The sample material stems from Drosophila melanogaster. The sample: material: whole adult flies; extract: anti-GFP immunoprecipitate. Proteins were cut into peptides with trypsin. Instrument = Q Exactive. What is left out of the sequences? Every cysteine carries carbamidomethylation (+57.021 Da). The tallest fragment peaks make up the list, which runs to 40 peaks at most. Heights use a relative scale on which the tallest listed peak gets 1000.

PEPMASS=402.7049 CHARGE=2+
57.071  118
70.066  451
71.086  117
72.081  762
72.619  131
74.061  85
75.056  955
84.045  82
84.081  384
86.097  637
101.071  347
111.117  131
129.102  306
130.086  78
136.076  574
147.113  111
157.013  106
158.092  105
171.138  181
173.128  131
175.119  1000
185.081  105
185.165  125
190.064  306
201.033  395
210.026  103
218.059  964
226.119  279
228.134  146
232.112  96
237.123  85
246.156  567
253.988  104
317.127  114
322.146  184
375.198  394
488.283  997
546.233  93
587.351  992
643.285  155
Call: GCVIEAR (confidence 99%)
Modified residues: only the fixed ones | Formula: C32H57N11O11S | Matched intensity: 53% | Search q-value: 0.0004 | Protein: Ctr9, isoform A (Ctr9, Q7K0X3) | Protein's organism: Drosophila melanogaster | Observed mass: 803.395 Da | Stretches of unproven order: G1-C2
What each peak is:
y1	175.12
y4	488.28
y5	587.35
b2	218.06
immonium V	72.08
immonium L/I	86.10
y2	246.16
y3	375.20
a2	190.06
b3	317.13
y1-NH3	158.09
immonium E-H2O	84.05